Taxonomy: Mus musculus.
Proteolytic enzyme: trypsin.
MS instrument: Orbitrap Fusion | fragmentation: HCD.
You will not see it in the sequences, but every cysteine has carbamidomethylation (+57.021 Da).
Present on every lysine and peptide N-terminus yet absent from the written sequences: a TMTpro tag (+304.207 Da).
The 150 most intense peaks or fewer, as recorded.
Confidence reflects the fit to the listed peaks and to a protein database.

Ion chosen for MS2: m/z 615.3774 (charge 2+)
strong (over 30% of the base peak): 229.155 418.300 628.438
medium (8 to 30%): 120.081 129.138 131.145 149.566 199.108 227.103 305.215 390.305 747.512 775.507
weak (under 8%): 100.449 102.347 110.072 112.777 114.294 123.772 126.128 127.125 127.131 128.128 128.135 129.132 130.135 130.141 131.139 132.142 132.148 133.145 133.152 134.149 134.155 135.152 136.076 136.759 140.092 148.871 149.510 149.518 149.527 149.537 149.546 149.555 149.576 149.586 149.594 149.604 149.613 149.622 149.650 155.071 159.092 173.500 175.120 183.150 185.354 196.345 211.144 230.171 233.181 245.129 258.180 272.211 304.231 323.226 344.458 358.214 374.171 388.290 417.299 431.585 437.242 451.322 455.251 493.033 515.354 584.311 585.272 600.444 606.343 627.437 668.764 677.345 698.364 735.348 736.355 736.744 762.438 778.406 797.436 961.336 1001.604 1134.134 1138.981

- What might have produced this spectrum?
  LPLFPEPL (prob. 90%)

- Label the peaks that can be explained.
  229.155: y2; 418.300: b1; 628.438: b3; 775.507: b4; 390.305: a1; 120.081: imm. F; 305.215: whole tag; 227.103: int. PE; 129.138: tag reporter; 747.512: a4; 199.108: int. PE-CO; 131.145: tag reporter; 128.128: tag reporter; 127.131: tag reporter; 132.148: tag reporter; 133.152: tag reporter; 131.139: tag reporter; 129.132: tag reporter; 130.141: tag reporter; 130.135: tag reporter; 600.444: a3; 126.128: tag reporter; 134.149: tag reporter; 133.145: tag reporter; 132.142: tag reporter; 135.152: tag reporter; 515.354: b2; 134.155: tag reporter; 127.125: tag reporter; 211.144: y2-H2O; 128.135: tag reporter; 1001.604: b6; 358.214: int. PLF; 245.129: int. FP; 455.251: y4; 374.171: int. FPE; 437.242: y4-H2O; 584.311: y5-H2O

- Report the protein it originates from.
  DNA (cytosine-5)-methyltransferase 1 (Dnmt1, P13864), residues 1327 to 1334.

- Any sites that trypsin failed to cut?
  It has none.